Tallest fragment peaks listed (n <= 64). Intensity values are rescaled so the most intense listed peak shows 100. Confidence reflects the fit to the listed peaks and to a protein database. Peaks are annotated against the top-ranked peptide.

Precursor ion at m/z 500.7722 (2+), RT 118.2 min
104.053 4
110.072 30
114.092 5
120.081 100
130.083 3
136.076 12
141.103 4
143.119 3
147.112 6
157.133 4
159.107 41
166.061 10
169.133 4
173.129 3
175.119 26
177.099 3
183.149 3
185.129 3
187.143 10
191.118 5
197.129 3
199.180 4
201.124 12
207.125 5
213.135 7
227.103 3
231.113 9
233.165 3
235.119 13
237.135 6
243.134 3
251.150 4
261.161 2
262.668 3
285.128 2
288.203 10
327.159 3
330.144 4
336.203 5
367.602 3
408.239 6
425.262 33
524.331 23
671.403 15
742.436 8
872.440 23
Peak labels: 110.072 [Imm-H]; 120.081 [Imm-F]; 175.119 [y1]; 231.113 [a2]; 237.135 [int. VH]; 251.150 [int. HL]; 262.668 [y4 2+]; 288.203 [y2]; 330.144 [b3]; 336.203 [y5 2+]; 408.239 [y3-NH3]; 425.262 [y3]; 524.331 [y4]; 671.403 [y5]; 742.436 [y6]
Leading candidate: (-17.03)-QFAFVHLR (confidence 99%)
PTMs: cyclisation to pyroglutamate on the N-terminus | Error: +0.8 ppm | Explained intensity: 57% | Bond coverage: 6 of 7 | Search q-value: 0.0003 | Source protein: RNA-binding protein 14 (RBM14, A0A8V0X366) | Protein positions: 67-74 | Precursor neutral mass: 999.530 Da

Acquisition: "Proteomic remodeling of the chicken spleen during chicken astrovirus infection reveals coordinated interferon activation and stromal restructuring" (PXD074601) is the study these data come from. Derived from Gallus gallus. Proteolytic enzyme: trypsin. Instrument used: Q Exactive.